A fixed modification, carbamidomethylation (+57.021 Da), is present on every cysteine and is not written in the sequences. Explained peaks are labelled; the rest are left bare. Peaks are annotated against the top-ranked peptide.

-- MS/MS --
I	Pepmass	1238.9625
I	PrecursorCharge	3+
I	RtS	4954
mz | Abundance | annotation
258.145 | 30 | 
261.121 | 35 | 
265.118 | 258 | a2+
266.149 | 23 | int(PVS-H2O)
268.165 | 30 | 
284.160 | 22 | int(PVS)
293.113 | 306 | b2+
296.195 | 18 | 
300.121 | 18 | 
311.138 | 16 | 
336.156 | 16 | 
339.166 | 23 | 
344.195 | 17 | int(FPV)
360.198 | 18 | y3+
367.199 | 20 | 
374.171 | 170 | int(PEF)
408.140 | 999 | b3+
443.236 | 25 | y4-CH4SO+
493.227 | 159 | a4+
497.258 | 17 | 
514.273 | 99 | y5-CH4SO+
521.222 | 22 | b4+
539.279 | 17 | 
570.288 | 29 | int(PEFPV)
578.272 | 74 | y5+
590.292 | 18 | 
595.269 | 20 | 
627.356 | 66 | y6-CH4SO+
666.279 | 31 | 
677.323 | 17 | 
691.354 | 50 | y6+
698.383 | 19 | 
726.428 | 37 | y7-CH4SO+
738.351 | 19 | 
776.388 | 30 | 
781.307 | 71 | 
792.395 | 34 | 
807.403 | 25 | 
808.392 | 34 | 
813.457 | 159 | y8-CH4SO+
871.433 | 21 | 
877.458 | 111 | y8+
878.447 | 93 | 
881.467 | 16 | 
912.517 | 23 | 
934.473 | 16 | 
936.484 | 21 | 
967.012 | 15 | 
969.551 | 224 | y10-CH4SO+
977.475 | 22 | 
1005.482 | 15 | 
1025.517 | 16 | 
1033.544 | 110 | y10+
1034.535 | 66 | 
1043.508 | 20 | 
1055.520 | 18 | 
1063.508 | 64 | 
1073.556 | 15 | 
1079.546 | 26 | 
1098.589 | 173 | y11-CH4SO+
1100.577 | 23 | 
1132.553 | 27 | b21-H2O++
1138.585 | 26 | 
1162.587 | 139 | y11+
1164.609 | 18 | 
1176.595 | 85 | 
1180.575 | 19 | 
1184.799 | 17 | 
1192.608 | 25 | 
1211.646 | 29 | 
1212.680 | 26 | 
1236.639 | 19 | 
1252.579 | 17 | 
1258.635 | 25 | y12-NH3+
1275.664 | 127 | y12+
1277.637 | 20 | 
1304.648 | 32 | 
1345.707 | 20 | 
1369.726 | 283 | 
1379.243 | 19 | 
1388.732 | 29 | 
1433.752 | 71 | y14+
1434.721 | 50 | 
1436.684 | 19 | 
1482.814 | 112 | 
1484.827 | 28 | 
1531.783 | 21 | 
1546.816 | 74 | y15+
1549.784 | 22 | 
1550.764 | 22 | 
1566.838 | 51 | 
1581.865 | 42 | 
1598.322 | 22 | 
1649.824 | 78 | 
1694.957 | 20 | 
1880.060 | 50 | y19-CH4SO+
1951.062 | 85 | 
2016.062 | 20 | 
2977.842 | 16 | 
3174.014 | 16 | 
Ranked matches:
  YEDIPEFPVSTVEGHAGQLVLGTLEGVSVIAM[+15.9949]QGR | high
Theoretical neutral mass: 3713.8611 Da
Matched intensity: 61%
Bond coverage: 12 of 34

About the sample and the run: Sample conditions: organism: Bacillus sp. The sample was digested using trypsin.